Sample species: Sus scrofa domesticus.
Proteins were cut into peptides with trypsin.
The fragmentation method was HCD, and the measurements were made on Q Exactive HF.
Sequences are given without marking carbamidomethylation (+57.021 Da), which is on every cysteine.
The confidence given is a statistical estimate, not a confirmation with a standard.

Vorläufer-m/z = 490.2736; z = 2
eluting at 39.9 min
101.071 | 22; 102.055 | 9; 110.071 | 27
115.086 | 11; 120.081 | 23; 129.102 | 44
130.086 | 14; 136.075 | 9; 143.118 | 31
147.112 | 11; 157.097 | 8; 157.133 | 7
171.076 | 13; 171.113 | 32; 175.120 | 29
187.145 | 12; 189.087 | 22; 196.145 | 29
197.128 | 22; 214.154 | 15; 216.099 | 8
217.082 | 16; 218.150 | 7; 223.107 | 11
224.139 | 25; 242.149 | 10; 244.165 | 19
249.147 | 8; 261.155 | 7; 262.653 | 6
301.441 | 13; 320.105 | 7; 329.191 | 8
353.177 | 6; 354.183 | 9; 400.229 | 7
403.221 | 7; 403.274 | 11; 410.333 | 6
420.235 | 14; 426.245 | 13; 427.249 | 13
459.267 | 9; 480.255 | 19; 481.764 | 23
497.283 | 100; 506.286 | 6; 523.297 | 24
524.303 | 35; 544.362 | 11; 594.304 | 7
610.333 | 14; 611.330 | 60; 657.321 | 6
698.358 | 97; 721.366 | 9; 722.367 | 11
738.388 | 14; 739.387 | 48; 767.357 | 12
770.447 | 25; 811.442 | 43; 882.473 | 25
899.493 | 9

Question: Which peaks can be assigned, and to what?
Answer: 101.071 a1 | 175.120 y1 | 214.154 a2 | 224.139 b2-H2O | 242.149 b2 | 329.191 y3 | 353.177 b3-NH3 | 426.245 y4 | 523.297 y5 | 610.333 y6 | 721.366 y7-NH3 | 738.388 y7

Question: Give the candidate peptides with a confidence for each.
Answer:
  QLQSPPGPR [fairly confident]

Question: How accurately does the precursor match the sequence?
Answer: Theoretical m/z 490.2696; mass error +8.1 ppm.

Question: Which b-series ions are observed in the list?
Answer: b2.

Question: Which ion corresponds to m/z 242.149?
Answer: m/z 242.149 is due to b2, that is, the first 2 residues (QL), charge 1+.